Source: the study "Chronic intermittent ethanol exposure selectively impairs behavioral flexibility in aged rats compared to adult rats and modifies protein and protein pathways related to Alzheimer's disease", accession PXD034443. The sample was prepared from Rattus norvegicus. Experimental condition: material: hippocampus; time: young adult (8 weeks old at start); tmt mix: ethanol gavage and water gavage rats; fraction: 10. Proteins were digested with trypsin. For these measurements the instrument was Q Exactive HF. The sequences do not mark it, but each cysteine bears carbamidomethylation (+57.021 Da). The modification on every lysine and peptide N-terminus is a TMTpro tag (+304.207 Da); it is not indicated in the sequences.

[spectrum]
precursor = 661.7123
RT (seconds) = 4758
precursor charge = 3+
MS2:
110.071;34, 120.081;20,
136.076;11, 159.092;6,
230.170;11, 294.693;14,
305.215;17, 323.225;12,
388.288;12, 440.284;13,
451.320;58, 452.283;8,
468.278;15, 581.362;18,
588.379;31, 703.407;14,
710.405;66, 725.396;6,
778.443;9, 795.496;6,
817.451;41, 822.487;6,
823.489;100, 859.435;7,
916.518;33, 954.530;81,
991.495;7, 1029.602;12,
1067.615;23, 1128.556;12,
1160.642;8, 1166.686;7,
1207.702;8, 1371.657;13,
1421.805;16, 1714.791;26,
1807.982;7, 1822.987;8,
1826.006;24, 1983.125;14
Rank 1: YLELMIVNDHK 99%
Elemental formula: C78[13C]14H149N17[15N]4O24S
Mass error: -0.3 ppm
Explained intensity: 74%
Cleavages seen: 10 of 10
Order taken from the database: none
What each peak is: 110.071 H immonium; 136.076 Y immonium; 294.693 y2^2; 305.215 intact tag; 440.284 a1; 451.320 y1; 468.278 b1; 581.362 b2; 588.379 y2; 703.407 y3; 710.405 b3; 795.496 a4; 817.451 y4; 823.489 b4; 916.518 y5; 954.530 b5; 1029.602 y6; 1067.615 b6; 1160.642 y7; 1166.686 b7; 1983.125 parent